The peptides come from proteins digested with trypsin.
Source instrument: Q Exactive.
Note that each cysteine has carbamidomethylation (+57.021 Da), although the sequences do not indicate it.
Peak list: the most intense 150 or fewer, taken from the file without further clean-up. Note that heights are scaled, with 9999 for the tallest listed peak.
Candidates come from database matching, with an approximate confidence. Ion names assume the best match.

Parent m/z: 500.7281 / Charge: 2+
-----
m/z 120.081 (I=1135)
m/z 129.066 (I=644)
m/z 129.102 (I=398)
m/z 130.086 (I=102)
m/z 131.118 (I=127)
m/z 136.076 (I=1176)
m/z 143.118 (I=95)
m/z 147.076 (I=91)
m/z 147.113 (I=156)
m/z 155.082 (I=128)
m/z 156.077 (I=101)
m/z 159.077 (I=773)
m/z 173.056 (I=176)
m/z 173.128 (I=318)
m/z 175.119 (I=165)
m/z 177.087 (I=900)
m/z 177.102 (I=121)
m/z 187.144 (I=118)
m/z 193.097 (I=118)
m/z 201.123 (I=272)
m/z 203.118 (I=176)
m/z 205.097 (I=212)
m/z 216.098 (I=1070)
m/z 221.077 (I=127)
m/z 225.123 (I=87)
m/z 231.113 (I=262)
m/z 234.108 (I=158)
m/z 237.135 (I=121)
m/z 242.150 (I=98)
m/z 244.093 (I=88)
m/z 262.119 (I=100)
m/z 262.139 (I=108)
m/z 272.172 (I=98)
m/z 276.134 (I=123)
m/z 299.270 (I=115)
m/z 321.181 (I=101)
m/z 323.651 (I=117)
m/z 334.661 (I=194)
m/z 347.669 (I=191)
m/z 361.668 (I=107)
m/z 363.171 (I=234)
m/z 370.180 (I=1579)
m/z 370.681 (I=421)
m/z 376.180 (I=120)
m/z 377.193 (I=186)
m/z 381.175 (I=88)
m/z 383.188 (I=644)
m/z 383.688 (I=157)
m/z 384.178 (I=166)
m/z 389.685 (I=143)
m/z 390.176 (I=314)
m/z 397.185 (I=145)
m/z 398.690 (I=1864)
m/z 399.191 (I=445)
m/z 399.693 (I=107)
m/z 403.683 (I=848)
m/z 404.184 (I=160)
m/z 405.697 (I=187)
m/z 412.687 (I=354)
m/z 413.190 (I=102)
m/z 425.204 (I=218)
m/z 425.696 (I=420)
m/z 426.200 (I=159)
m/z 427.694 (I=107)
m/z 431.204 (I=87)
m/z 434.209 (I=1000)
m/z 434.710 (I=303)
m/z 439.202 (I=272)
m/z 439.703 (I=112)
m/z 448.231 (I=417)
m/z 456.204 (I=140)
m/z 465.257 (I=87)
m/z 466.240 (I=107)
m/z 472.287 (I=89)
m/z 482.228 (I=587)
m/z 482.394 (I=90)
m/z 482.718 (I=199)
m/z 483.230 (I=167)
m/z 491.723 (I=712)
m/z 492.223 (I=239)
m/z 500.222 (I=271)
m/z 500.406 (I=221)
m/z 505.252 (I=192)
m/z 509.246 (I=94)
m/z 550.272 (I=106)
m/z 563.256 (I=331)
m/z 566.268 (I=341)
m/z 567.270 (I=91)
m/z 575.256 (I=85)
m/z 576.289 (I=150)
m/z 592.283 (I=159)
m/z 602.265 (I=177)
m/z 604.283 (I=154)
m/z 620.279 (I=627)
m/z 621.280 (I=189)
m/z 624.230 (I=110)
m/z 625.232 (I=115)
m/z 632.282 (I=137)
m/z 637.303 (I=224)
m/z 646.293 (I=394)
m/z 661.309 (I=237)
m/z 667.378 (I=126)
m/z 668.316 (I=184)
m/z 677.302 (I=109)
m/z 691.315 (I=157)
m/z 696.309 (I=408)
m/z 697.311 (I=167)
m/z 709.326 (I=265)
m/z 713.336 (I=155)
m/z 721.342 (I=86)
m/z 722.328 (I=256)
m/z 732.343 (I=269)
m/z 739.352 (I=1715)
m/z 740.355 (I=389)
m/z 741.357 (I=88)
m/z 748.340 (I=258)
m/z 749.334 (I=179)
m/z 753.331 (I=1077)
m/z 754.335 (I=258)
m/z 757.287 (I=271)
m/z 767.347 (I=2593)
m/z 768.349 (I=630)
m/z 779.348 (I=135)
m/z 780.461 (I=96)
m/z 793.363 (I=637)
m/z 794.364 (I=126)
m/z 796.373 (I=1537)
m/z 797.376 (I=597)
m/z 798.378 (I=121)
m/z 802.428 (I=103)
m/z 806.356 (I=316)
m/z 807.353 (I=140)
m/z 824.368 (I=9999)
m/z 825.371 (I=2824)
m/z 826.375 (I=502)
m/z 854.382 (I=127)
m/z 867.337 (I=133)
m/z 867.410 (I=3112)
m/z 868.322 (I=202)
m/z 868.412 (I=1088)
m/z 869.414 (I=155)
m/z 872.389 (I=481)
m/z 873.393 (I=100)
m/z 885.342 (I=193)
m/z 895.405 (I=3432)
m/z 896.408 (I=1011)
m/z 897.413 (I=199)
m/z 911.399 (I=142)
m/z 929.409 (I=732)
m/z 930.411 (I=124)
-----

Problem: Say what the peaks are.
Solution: 824.368 is b8 | 895.405 is b9 | 867.410 is a9 | 825.371 is b8 iso1 | 767.347 is b7 | 739.352 is a7 | 796.373 is a8 | 136.076 is imm Y | 120.081 is imm F | 868.412 is a9 iso1 | 216.098 is y3-H2O | 896.408 is b9 iso1 | 177.087 is y2 | 403.683 is b8-H2O++ | 159.077 is y2-H2O | 929.409 is y9 | 491.723 is p-H2O++ | 129.066 is b2 | 768.349 is b7 iso1 | 620.279 is b6 | 797.376 is a8 iso1 | 826.375 is b8 iso2 | 872.389 is y8 | 448.231 is b4 | 740.355 is a7 iso1 | 412.687 is b8++ | 563.256 is b5 | 806.356 is b8-H2O | 439.202 is b9-H2O++ | 709.326 is y7 | 492.223 is GYRD internal | 205.097 is GF internal | 897.413 is b9 iso2 | 621.280 is b6 iso1 | 377.193 is GYR internal | 602.265 is b6-H2O | 173.056 is DG internal | 384.178 is b7++ | 404.184 is b8-H2O++ iso1 | 592.283 is a6 | 234.108 is y3 | 691.315 is y7-H2O | 869.414 is a9 iso2 | 911.399 is y9-H2O | 807.353 is b8-H2O iso1 | 456.204 is y9-H2O++ | 854.382 is y8-H2O | 930.411 is y9 iso1 | 276.134 is FGA internal | 177.102 is GF-CO internal | 798.378 is a8 iso2 | 439.703 is b9-H2O++ iso1 | 427.694 is y8-H2O++ | 413.190 is b8++ iso1 | 873.393 is y8 iso1 | 262.119 is GFG internal | 741.357 is a7 iso2 | 381.175 is y4 | 431.204 is b4-NH3

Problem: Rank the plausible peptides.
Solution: AGYRDGFGAS
Probability: 99%
Lower-ranked matches: n/a

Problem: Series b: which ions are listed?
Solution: b2, b4, b5, b6, b7, b8 and b9.

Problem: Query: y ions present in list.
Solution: y2, y3, y4, y7, y8 and y9.